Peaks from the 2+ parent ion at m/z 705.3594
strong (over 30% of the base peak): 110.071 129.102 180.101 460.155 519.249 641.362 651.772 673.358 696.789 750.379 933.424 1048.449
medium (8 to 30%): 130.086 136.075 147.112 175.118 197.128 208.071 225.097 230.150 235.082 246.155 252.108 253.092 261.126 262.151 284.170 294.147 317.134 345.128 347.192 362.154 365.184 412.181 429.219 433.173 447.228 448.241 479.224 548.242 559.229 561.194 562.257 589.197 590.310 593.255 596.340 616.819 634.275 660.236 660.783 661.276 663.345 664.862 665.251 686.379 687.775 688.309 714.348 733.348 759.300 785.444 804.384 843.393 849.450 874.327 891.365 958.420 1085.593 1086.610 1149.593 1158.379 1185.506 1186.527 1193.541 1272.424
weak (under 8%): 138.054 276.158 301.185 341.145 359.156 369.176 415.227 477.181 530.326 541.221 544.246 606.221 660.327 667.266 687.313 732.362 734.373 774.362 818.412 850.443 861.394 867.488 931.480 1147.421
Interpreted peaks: 129.102 y1-H2O+, 130.086 y1-NH3+, 147.112 y1+, 197.128 b2-CH4SO+, 230.150 y2-CH4SO+, 261.126 b2+, 294.147 y2+, 301.185 y3-CH4SO+, 365.184 y3+, 369.176 b4-CH4SO+, 415.227 y4-CH4SO+, 433.173 b4+, 479.224 y4+, 544.246 b5-NH3+, 596.340 b6-CH4SO+, 660.327 b6+, 663.345 y6+, 673.358 prec-CH4SO++, 686.379 y7-CH4SO+, 732.362 y7-H2O+, 733.348 y7-NH3+, 750.379 y7+, 785.444 y8-CH4SO+, 818.412 b8+, 849.450 y8+, 867.488 b9-CH4SO+, 931.480 b9+, 1085.593 y11-CH4SO+, 1149.593 y11+
Possible peptides:
1. LM(ox)GDKVSAINAM(ox)K, probable, 90%
Mods: oxidation on M2 and oxidation on M12; Formula: C58H104N16O20S2; Precursor error: -0.8 ppm; Explained intensity: 28%

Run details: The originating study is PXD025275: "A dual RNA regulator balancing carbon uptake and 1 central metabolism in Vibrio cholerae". The material is from Vibrio cholerae O1 biovar El Tor str. N16961. Sample details: material: cell lysate immunoprecipitate; genotype: wild type with SPA-tagged vcdP over-expression plasmid; treatment: anti-FLAG pull-down; medium: LB; time: mid-log phase. Cleaved with trypsin. Measured on Q Exactive Plus (HCD).